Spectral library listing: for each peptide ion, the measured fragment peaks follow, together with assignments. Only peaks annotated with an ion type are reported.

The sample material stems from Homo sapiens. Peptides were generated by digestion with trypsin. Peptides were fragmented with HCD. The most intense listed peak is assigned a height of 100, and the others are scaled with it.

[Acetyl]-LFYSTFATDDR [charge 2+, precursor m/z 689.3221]
120.081[27.9] = imm(F); 128.107[74.6] = a1+; 136.076[22.1] = imm(Y); 158.092[4.5] = y1-NH3+
175.119[40.7] = y1+; 273.120[5.1] = y2-NH3+; 275.176[100.0] = a2+; 285.160[12.7] = b2-H2O+
290.146[49.8] = y2+; 303.170[42.3] = b2+; 388.146[4.0] = y3-NH3+; 466.233[4.5] = b3+
506.219[6.6] = y4+; 577.257[17.0] = y5+; 724.326[24.2] = y6+; 825.373[22.7] = y7+
894.394[6.4] = y8-H2O+; 912.406[60.9] = y8+; 1057.461[10.7] = y9-H2O+; 1075.469[73.3] = y9+
1222.535[12.4] = y10+
ID confidence: very strong

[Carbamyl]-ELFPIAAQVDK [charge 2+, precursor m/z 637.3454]
102.055[9.3] = imm(E); 120.081[26.0] = imm(F); 129.103[4.5] = y1-H2O+; 145.061[15.4] = a1+
147.113[7.0] = y1+; 173.056[100.0] = b1+; 183.150[17.5] = PI-CO internal; 200.104[3.7] = AQ internal
211.145[10.5] = PI internal; 258.146[6.9] = a2+; 262.142[5.8] = y2+; 271.141[8.3] = AAQ internal
282.183[13.3] = PIA internal; 286.141[58.1] = b2+; 353.220[15.6] = PIAA internal; 361.209[7.3] = y3+
370.210[4.4] = AAQV internal; 415.199[10.4] = b3-H2O+; 421.244[14.1] = y8++; 472.241[5.7] = y4-NH3+
481.279[15.1] = PIAAQ internal; 489.268[7.3] = y4+; 560.306[14.2] = y5+; 580.347[9.1] = PIAAQV internal
631.343[23.7] = y6+; 744.429[10.3] = y7+; 841.482[61.2] = y8+; 988.551[7.4] = y9+
ID confidence: very strong

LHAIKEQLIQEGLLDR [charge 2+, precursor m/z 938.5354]
101.071[13.2] = imm(Q); 110.071[53.3] = imm(H); 175.118[54.9] = y1+; 251.149[78.4] = b2+
304.174[16.7] = b3-H2O+; 322.186[100.0] = b3+; 573.331[21.6] = y5+; 830.421[18.6] = y7+
943.509[15.6] = y8+; 1184.644[14.2] = y10+; 1185.642[15.7] = y10+ isotope; 1313.701[29.8] = y11+
1441.771[21.2] = y12+; 1625.893[14.3] = y14+
ID confidence: very strong

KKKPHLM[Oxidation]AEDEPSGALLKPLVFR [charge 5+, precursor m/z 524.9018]
129.103[57.2] = b2++; 242.150[10.2] = GAL internal; 242.187[8.9] = LK internal; 316.200[32.0] = y5++
380.248[7.8] = y6++; 421.257[13.6] = y3+; 426.234[8.3] = PSGAL internal; 433.272[31.2] = y12+++
475.784[8.2] = b8++; 493.332[16.7] = y8++; 521.298[20.2] = parent-H2O^5; 521.498[25.3] = parent-NH3^5
521.698[24.1] = parent-NH3^5 isotope; 521.899[11.1] = parent-NH3^5 2nd isotope; 528.852[10.2] = y9++; 539.320[7.4] = PSGALL internal
540.309[13.3] = b9++; 557.364[41.3] = y10++; 588.815[9.0] = b10-H2O++; 589.310[10.7] = b10-NH3++
597.819[62.6] = b10++; 600.878[41.7] = y11++; 631.396[100.0] = y5+; 640.401[11.2] = y12-H2O++
649.406[42.4] = y12++; 653.336[13.6] = b11-H2O++; 662.341[89.7] = b11++; 759.488[26.5] = y6+
872.572[14.2] = y7+
ID confidence: very strong